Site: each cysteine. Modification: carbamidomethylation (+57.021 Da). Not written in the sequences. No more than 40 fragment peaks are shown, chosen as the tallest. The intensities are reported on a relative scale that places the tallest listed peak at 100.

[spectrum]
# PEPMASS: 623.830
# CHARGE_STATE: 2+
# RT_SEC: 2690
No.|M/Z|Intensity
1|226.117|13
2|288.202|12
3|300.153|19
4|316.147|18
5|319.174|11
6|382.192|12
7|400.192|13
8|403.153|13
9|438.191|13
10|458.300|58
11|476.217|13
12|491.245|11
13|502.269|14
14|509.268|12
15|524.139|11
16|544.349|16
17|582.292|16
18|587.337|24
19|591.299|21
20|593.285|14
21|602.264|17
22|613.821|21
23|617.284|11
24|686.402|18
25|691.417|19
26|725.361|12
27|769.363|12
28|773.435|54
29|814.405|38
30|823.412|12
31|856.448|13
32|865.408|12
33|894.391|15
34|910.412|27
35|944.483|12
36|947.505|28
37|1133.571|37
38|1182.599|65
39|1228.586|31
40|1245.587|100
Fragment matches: b3 = 300.153, internal-SVE = 316.147, y4 = 458.300, y5 = 587.337, y6 = 686.402, y7 = 773.435, y9 = 947.505, y11 = 1133.571
Top candidate: IGESSSVEPITK (0.99)
Formula: C53H91N13O21
Matched intensity: 29%
Bond coverage: 6 of 11
Organism: Schizosaccharomyces pombe

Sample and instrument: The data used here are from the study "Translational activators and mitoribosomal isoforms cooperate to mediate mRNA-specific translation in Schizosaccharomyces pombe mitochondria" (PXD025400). The sample analysed here came from Schizosaccharomyces pombe 927. Anti-cMyc immunoprecipitation from mitochondria (Mg2+), short SDS-PAGE migration, Coomassie staining, in-gel trypsin digestion; nanoElute C18 Aurora column 100 min gradient, timsTOF Pro PASEF DDA, m/z 100-1700. The sample: material: mitochondria; extract: anti-cMyc immunoprecipitate. The proteins had been digested by trypsin. Instrument of acquisition: timsTOF Pro.